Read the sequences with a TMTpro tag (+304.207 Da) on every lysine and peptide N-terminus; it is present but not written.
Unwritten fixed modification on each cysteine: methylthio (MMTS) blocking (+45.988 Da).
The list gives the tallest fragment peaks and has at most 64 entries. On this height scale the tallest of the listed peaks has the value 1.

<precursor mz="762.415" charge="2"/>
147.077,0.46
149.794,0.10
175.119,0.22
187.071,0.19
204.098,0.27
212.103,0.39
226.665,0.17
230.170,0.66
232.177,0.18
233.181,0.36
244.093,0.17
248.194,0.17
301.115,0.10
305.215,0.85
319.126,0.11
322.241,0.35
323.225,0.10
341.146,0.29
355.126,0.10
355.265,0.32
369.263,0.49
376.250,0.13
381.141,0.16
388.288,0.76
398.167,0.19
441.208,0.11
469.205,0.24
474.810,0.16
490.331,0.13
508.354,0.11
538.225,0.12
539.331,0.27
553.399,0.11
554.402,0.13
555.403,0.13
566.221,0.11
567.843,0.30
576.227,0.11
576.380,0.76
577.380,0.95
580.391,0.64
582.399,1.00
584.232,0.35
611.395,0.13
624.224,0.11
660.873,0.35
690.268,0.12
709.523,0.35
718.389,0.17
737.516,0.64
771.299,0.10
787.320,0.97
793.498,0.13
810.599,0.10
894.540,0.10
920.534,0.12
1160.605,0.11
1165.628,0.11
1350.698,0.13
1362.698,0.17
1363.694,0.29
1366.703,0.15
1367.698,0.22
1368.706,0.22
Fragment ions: 147.08 = y1, 187.07 = y2-NH3, 204.10 = y2, 244.09 = int GAD, 301.12 = y3-H2O, 305.22 = intact tag, 319.13 = y3, 341.15 = int PNE, 398.17 = int PNEG, 469.21 = int PNEGA, 539.33 = b4^2, 567.84 = b5^2, 576.23 = y6, 584.23 = int PNEGAD, 660.87 = b7^2, 690.27 = y7, 709.52 = a1, 737.52 = b1, 787.32 = y8
Best match: KPNEGADGQ (99%)
PTMs: only the fixed ones
Chemical formula: C52[13C]14H108N14[15N]4O22
Intensity explained: 36%
Backbone bonds with an ion: 8 of 8
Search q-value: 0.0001
Observed mass: 1522.815 Da
Specificity: one end was not made by the enzyme

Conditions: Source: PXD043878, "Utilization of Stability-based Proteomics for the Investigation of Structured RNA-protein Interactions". The specimen is from Homo sapiens. Experimental condition: strain: LNCaP; material: nuclear lysate. Cleavage enzyme: trypsin. MS instrument: Orbitrap Exploris 480 | fragmentation: HCD.